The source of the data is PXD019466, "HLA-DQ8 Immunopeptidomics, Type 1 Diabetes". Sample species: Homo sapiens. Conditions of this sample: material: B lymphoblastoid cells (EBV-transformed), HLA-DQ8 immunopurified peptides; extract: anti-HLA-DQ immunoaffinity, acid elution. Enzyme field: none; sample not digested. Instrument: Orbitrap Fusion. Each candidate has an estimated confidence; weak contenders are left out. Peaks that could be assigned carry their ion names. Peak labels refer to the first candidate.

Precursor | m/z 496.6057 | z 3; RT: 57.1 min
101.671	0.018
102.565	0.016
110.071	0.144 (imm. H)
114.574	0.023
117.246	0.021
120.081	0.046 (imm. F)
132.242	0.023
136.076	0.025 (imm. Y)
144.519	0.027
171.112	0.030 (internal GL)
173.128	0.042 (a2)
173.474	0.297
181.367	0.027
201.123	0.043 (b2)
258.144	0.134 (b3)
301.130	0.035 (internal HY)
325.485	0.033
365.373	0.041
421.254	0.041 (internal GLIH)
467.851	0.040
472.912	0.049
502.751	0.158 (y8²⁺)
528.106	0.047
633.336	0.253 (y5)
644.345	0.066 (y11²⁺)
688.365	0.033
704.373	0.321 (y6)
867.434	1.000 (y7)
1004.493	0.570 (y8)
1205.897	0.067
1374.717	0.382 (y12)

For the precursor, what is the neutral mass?
The m/z less the proton mass (1.00728), all multiplied by 3, is 1486.795 Da.

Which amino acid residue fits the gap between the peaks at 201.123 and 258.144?
Measured gap 57.021 versus residue mass 57.021: a match to glycine (G).

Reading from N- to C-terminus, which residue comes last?
D, aspartate.

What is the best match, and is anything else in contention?
ISGLIHYAPVFRD
Certainty: 0.99

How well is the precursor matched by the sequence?
The deviation from the calculated m/z of 496.6050 is +1.4 ppm.

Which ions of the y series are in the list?
y5, y6, y7, y8, y11 and y12.

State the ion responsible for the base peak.
You are looking at y7 at m/z 867.434, which corresponds to the last 7 residues (YAPVFRD), charge 1+.